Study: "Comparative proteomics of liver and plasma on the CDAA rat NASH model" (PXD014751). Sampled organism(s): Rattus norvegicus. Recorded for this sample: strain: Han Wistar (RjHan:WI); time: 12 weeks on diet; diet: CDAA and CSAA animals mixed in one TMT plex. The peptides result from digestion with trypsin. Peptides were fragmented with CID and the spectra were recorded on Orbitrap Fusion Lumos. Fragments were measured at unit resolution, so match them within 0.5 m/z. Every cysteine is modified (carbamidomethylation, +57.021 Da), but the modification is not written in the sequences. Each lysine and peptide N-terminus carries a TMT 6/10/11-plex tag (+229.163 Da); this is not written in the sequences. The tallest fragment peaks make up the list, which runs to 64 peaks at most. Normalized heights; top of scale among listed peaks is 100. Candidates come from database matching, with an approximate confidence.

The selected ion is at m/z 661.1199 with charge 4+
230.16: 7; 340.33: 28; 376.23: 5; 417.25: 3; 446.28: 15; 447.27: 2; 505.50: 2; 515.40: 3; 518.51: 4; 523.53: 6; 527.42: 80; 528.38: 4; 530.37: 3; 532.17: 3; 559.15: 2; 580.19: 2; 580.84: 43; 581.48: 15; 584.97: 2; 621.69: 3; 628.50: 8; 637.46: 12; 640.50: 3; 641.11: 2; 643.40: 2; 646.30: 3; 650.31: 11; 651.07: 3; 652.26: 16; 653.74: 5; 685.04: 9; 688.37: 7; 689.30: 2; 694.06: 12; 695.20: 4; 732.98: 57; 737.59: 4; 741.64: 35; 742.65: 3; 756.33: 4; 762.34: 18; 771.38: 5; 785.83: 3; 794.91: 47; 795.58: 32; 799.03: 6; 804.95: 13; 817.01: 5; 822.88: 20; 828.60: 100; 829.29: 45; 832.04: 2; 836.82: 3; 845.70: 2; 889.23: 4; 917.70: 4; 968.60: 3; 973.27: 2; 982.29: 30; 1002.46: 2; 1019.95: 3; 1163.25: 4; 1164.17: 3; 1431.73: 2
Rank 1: TDLEKDIISDTSGEFRK
Confidence: confident
Molecular formula: C107[13C]12H196N25[15N]3O38 | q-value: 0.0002 | Source protein: Annexin A2 (Anxa2, Q07936) | Position in protein: 153-169 | Species: Rattus norvegicus | Neutral mass: 2640.450 Da | Residues whose order the peaks leave open: T1-D2, F15-R16
Explained peaks:
  376.23 y1
  340.33 y3^2
  527.42 y7^2
  584.97 y8^2
  741.64 y11^2
  799.03 y12^2
  652.26 y13^3
  732.98 y15^3
  446.28 b2
  559.15 b3
  688.37 b4
  523.53 b5^2
  580.84 b6^2
  637.46 b7^2
  694.06 b8^2
  737.59 b9^2
  794.91 b10^2
  845.70 b11^2
  889.23 b12^2
  917.70 b13^2
  982.29 b14^2
  515.40 y2-17
  685.04 y10^2 or b8-18^2
  447.27 b2 13C
  689.30 b4 13C